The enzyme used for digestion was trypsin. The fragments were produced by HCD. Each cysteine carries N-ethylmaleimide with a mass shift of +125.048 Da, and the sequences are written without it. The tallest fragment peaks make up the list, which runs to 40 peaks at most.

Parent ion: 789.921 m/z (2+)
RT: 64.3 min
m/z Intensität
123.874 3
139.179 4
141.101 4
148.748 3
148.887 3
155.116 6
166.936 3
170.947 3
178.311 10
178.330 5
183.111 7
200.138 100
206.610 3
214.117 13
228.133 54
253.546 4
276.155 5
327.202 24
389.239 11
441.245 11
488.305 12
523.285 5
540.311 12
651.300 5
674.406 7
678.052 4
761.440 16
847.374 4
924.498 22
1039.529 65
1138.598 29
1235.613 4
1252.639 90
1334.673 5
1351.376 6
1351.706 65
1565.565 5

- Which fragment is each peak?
  276.16 y2, 389.24 y3, 488.31 y4, 674.41 y6, 761.44 y7, 924.50 y8, 1039.53 y9, 1138.60 y10, 1252.64 y11, 1351.71 y12, 228.13 b2, 327.20 b3, 441.25 b4, 540.31 b5, 1235.61 y11-NH3, 1334.67 y12-NH3, 523.29 b5-NH3, 200.14 a2, 214.12 int. VN

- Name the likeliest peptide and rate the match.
  NIVNVDYSSVVIEK
Conf.: 0.99
Other contenders: none close

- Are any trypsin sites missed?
  Count: 0.

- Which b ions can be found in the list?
  b2, b3, b4 and b5.

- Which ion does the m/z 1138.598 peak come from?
  m/z: 1138.598 | Ion: y10 | Description: the last 10 residues (VDYSSVVIEK), charge 1+

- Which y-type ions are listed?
  y2, y3, y4, y6, y7, y8, y9, y10, y11 and y12.